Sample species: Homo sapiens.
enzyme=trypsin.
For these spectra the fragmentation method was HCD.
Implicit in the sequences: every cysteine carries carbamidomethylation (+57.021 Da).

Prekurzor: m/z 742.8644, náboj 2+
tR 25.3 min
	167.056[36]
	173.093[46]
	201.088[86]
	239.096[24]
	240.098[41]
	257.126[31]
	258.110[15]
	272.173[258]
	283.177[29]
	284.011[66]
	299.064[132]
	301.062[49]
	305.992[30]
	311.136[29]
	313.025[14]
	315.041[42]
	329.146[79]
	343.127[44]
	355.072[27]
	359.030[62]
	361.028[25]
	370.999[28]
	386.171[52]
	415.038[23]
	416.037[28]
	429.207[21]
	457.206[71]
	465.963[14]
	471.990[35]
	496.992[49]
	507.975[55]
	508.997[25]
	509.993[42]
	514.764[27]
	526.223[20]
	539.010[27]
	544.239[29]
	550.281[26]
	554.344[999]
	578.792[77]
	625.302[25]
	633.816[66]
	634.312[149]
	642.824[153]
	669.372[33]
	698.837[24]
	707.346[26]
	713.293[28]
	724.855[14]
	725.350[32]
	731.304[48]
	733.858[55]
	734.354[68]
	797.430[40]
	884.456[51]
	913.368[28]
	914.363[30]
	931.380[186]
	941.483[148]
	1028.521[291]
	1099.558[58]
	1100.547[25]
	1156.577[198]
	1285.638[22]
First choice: AEQGASGSQDPGKPR
Posterior probability: 0.99
Mods: none | Molecular formula: C59H97N21O24 | Matched intensity: 76% | Cleavages seen: 11 of 14 | Protein: Myosin light chain kinase 2, skeletal/cardiac muscle (MYLK2, Q9H1R3) | Location: 113-127
Interpreted peaks:
  272.173 y2
  554.344 y5
  669.372 y6
  797.430 y7
  884.456 y8
  941.483 y9
  1028.521 y10
  514.764 y10^2
  1099.558 y11
  550.281 y11^2
  1156.577 y12
  578.792 y12^2
  642.824 y13^2
  707.346 y14^2
  201.088 b2
  329.146 b3
  386.171 b4
  457.206 b5
  544.239 b6
  931.380 b10
  633.816 y13-H2O^2
  634.312 y13-NH3^2
  698.837 y14-NH3^2
  311.136 b3-H2O
  526.223 b6-H2O
  913.368 b10-H2O
  173.093 a2
  733.858 p-H2O^2
  734.354 p-NH3^2
  240.098 EQ-H2O internal
  257.126 QGA internal
  258.110 EQ internal
  283.177 PGK internal
  914.363 b10-H2O+i